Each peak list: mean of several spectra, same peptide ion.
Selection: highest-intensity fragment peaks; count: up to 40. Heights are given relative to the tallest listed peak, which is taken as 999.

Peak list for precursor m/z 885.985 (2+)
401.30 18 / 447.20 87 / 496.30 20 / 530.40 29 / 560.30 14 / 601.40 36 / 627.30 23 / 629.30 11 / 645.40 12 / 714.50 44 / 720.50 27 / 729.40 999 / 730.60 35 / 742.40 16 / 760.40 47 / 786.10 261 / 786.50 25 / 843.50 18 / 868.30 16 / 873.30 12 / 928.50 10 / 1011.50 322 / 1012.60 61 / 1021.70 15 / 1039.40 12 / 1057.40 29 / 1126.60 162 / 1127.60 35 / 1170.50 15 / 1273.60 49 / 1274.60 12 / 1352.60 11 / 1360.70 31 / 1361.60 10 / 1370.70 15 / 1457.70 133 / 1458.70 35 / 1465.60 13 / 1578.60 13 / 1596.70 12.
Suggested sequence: ISLPSFDPAELAEIIR 99%
Explained intensity: 89% | Bond coverage: 11 of 15 | Residues the ladder does not order: I1-S2, P8-A9, I14-R16
Ion assignments:
- y3, 401.30
- y4, 530.40
- y5, 601.40
- y6, 714.50
- y7, 843.50
- y9, 1011.50
- y10, 1126.60
- y11, 1273.60
- y12, 1360.70
- y13, 1457.70
- y13(2+), 729.40
- y14(2+), 786.10
- b6, 645.40
- b7, 760.40
- b9, 928.50
- b10, 1057.40
- b13, 1370.70
- y13-H2O(2+), 720.50
- b6-H2O, 627.30
- b7-H2O, 742.40
- y9+i, 1012.60
- y10+i, 1127.60
- y11+i, 1274.60
- y12+i, 1361.60
- y13+i, 1458.70

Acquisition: In terms of species, the sample is from Schizosaccharomyces pombe. Fragmentation technique: CID. Fragments were measured at unit resolution, so match them within 0.5 m/z.